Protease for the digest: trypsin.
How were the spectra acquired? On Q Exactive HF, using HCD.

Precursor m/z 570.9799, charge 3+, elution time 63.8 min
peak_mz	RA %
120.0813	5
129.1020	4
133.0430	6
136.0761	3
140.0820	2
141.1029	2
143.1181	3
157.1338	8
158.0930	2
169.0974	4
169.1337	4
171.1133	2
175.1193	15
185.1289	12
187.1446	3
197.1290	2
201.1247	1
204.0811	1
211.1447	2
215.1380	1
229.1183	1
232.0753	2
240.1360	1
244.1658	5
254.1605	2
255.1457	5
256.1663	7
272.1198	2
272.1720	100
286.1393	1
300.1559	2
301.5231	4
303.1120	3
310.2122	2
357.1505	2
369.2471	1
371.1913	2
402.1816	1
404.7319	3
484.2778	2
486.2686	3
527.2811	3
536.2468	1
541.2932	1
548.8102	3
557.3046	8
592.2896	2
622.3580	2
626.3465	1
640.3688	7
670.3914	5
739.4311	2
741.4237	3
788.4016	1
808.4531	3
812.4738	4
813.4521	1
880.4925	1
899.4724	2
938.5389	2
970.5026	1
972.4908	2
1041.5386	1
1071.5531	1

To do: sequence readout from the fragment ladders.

Precursor (3+) at m/z 570.9799: neutral mass 1709.918 Da.

y ladder as read from the C-terminus, with water plus a proton (19.018) as the base:
y1 175.1193: +156.1015 = R
y2 272.1720: +97.0527 = P
y4 486.2686: +214.0966 = a gap that could be D + V
y5 557.3046: +71.0360 = A
y6 670.3914: +113.0868 = L/I
y7 741.4237: +71.0323 = A
y8 812.4738: +71.0501 = A
y9 972.4908: +160.0170 = C(+57.02)
y10 1071.5531: +99.0623 = V
Remainder from the last y ion to MH+: 639.37 = unidentified residues

From the N-terminus, the b series, with one proton (1.007) as its origin:
b2 185.1289: +184.1216 = a gap that could be A + L/I
b3 256.1663: +71.0374 = A
b4 369.2471: +113.0808 = L/I
b5 484.2778: +115.0307 = D
b6 541.2932: +57.0154 = G
b7 640.3688: +99.0756 = V
b8 739.4311: +99.0623 = V
b9 899.4724: +160.0413 = C(+57.02)
b10 970.5026: +71.0302 = A
b11 1041.5386: +71.0360 = A

Together the steps give [gap 184.1216]ALDGVVC(+57.02)AALA[gap 214.0966]PR, with each open stretch written as its mass. Any L could be I.

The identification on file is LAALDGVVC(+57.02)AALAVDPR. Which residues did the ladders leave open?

The gap of 184.1216 is LA, calculated 184.121.
The gap of 214.0966 is VD, calculated 214.095.
Total: 1709.913 Da calculated, 1709.918 Da from the precursor.

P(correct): 99%
Assignments:
- 133.04: immonium C(cam)
- 143.12: int. AV-CO
- 157.13: a2
- 158.09: y1-NH3
- 171.11: int. AV
- 175.12: y1
- 185.13: b2
- 201.12: int. LD-CO
- 204.08: int. C(+57.02)A-CO
- 229.12: int. LD
- 232.08: int. C(+57.02)A
- 254.16: y2-H2O
- 255.15: y2-NH3
- 256.17: b3
- 272.17: y2
- 286.14: int. LDG
- 300.16: int. ALD
- 303.11: int. C(+57.02)AA
- 369.25: b4
- 371.19: int. AALD
- 402.18: int. VC(+57.02)AA
- 484.28: b5
- 486.27: y4
- 527.28: y10-H2O++
- 541.29: b6
- 557.30: y5
- 622.36: b7-H2O
- 640.37: b7
- 670.39: y6
- 739.43: b8
- 741.42: y7
- 812.47: y8
- 899.47: b9
- 970.50: b10
- 972.49: y9
- 1041.54: b11
- 1071.55: y10